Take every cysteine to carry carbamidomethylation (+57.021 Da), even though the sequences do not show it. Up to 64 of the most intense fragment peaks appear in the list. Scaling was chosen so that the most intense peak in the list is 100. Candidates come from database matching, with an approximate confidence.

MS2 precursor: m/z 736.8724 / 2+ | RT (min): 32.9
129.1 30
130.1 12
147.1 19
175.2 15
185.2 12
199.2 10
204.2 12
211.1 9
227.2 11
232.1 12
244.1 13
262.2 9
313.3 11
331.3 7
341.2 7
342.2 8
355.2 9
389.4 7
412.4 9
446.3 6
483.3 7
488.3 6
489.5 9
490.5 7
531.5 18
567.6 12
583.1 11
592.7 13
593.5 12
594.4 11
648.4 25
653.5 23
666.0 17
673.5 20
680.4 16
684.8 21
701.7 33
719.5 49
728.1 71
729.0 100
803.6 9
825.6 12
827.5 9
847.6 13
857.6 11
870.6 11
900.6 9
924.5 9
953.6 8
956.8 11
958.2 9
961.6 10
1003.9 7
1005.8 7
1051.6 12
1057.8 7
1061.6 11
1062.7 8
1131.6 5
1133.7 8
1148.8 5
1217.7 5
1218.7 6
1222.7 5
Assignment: AALGVHVAAYEEDK (99%)
Formula: C65H101N17O22 | Monoisotopic mass: 1471.7307 Da | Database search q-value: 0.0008 | Residues whose order the peaks leave open: A9-Y10
Marked peaks: 129.1 (y1-H2O), 147.1 (y1), 244.1 (y2-H2O), 262.2 (y2), 313.3 (b4), 412.4 (b5), 531.5 (y9++ or b6-H2O), 648.4 (b7), 666.0 (y12++), 701.7 (y13++), 719.5 (b8), 728.1 (precursor-H2O++), 825.6 (y7), 924.5 (y8), 953.6 (b10), 1061.6 (y9), 1062.7 (y9 13C), 1217.7 (y11)

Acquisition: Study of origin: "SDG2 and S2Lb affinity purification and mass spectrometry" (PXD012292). Biological source: Arabidopsis thaliana. Experimental condition: material: seedlings; time: 10 days old. Digestion of the proteins employed trypsin. The peptides were measured on Orbitrap Fusion. Fragment m/z values are accurate only to about 0.5.